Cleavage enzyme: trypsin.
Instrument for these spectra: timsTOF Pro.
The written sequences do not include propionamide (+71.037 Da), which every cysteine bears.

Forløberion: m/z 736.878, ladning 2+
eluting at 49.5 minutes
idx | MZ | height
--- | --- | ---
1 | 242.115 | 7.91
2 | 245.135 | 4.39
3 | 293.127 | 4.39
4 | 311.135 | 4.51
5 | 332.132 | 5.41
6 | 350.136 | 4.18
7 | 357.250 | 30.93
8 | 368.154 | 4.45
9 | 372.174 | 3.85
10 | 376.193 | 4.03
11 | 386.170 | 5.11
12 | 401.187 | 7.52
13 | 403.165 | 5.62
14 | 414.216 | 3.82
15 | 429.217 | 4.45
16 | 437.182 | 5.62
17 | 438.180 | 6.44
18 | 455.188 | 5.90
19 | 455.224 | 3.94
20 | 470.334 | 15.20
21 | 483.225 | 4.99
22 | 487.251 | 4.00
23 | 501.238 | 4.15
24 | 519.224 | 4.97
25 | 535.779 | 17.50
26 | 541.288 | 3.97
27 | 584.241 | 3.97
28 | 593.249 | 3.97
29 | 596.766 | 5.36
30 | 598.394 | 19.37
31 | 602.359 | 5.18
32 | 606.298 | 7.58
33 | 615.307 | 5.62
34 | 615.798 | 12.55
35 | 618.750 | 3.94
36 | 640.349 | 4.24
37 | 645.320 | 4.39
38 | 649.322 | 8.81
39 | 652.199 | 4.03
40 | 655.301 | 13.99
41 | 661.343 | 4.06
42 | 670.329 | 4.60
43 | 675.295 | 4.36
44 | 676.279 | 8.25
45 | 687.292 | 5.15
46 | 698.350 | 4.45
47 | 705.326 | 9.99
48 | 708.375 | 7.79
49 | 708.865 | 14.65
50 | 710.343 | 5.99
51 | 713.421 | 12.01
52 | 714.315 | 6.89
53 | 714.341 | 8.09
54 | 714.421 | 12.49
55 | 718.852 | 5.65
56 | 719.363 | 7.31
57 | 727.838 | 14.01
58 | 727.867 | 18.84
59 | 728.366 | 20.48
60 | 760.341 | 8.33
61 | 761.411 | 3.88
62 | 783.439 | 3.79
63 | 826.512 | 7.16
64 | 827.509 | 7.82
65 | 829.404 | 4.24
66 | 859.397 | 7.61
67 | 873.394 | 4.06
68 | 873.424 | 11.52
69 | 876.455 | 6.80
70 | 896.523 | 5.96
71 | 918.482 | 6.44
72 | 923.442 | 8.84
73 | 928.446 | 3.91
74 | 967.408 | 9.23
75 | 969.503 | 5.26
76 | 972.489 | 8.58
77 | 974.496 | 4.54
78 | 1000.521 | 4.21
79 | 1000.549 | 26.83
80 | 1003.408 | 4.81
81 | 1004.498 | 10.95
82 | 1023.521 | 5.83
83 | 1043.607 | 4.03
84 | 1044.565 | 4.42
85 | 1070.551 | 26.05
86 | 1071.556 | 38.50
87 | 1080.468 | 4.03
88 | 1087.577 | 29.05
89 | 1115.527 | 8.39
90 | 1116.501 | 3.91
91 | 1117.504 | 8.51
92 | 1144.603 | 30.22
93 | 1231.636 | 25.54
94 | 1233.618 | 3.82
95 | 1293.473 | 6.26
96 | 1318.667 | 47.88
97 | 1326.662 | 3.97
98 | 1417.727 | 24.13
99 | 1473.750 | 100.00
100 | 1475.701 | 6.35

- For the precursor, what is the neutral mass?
  (m/z − 1.00728) × 2 = 1471.741 Da.

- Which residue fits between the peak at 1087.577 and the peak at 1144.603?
  A difference of 57.026 is observed; it matches glycine (G), residue mass 57.021.

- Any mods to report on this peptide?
  Modifications to report: none.

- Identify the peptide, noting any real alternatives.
  GPSSGSCIDQLPIK
How sure: 99%
Other contenders: none found

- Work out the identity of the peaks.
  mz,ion
242.12,b3
311.14,b4-H2O
357.25,y3
368.15,b5-H2O
386.17,b5
403.17,CID internal
455.19,b6-H2O
470.33,y4
535.78,y9-NH3²⁺
598.39,y5
713.42,y6
727.87,precursor-H2O²⁺
728.37,precursor-NH3²⁺
826.51,y7
1000.55,y8
1003.41,b10
1070.55,y9-NH3
1087.58,y9
1116.50,b11
1144.60,y10
1231.64,y11
1318.67,y12

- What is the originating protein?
  Synaptotagmin-11 (SYT11, Q9BT88), residues 112 to 125.

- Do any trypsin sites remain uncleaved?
  It has none.

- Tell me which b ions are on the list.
  b3, b5, b10 and b11.